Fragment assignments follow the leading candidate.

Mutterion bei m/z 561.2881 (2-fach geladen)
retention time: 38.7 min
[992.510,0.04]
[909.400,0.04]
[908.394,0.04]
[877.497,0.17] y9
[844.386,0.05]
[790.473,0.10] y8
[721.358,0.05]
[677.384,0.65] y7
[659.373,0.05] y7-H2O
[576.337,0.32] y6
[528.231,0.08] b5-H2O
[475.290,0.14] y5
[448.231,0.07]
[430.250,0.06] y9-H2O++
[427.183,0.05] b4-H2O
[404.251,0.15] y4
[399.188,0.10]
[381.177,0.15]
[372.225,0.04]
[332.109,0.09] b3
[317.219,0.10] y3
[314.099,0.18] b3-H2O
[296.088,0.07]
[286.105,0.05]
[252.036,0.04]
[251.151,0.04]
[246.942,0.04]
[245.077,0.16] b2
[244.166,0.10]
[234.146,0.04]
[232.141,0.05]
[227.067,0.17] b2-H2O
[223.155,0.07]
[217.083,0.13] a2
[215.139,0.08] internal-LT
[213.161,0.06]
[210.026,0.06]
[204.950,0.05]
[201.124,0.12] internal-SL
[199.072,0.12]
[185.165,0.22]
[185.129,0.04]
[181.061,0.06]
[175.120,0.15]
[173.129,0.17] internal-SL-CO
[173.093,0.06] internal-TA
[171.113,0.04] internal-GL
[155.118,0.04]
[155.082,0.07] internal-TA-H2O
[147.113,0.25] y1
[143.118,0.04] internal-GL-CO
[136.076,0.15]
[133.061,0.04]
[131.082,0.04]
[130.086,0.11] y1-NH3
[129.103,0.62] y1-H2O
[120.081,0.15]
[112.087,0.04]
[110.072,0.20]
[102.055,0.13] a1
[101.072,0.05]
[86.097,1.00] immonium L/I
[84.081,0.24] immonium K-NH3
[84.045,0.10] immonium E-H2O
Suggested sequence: EDSLTTASGLK
Reliability: 99%
Modified residues: none | Molecular formula: C46H80N12O20 | Calculated monoisotopic mass: 1120.5612 Da | Precursor mass error: +0.4 ppm | Explained intensity: 69% | Bonds covered: 8 of 10 | Organism: Ectocarpus siliculosus | Observed mass: 1120.562 Da | Stretches of unproven order: E1-D2, G9-L10

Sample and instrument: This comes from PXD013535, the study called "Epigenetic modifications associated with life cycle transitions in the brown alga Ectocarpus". The sample analysed here came from Ectocarpus siliculosus. The sample: strain: Ec32; material: histones from isolated nuclei; extract: acid-extracted histones, SDS-PAGE gel band, protease digest. Protein cleavage by trypsin. Precursors were fragmented using HCD; instrument: Q Exactive HF-X.